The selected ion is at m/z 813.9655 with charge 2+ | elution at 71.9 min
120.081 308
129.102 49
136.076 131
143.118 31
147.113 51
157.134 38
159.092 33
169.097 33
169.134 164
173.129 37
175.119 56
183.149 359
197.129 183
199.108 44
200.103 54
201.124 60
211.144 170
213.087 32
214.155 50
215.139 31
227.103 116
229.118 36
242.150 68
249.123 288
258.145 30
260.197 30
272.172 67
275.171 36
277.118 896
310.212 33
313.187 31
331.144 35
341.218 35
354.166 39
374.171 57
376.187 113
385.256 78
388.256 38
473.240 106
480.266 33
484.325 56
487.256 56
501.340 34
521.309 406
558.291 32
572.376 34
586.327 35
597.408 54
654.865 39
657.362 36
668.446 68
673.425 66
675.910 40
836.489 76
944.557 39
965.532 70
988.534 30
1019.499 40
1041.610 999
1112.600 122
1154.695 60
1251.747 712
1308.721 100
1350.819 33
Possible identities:
* FEVPIPEFALVLPR (prob. 0.99)
PTMs: none | Elemental formula: C80H123N17O19 | Monoisotopic mass: 1625.9181 Da | Error: -1.0 ppm | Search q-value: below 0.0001 | From protein: Protein ApaG (apaG, Q0K6I6) | Location: 108-121
Fragment annotation: 120.081 immonium F | 169.134 int. VP-28 | 175.119 y(1) | 183.149 int. PI-28 | 197.129 int. VP | 199.108 int. PE-28 | 201.124 int. EV-28 | 211.144 int. PI | 227.103 int. PE | 229.118 int. EV | 249.123 a(2) | 272.172 y(2) | 277.118 b(2) | 310.212 int. VPI | 374.171 int. PEF | 376.187 b(3) | 385.256 y(3) | 473.240 b(4) | 484.325 y(4) | 487.256 int. IPEF | 521.309 y(9)^2 | 558.291 int. PEFAL | 586.327 b(5) | 597.408 y(5) | 657.362 int. PEFALV | 668.446 y(6) | 675.910 y(12)^2 | 944.557 y(8) | 1041.610 y(9) | 1154.695 y(10) | 1251.747 y(11) | 1350.819 y(12)

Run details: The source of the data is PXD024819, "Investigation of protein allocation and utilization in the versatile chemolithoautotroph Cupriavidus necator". Species: Cupriavidus necator H16. The protein sample was treated with trypsin for digestion. The spectra come from Q Exactive HF, and fragmentation was by HCD.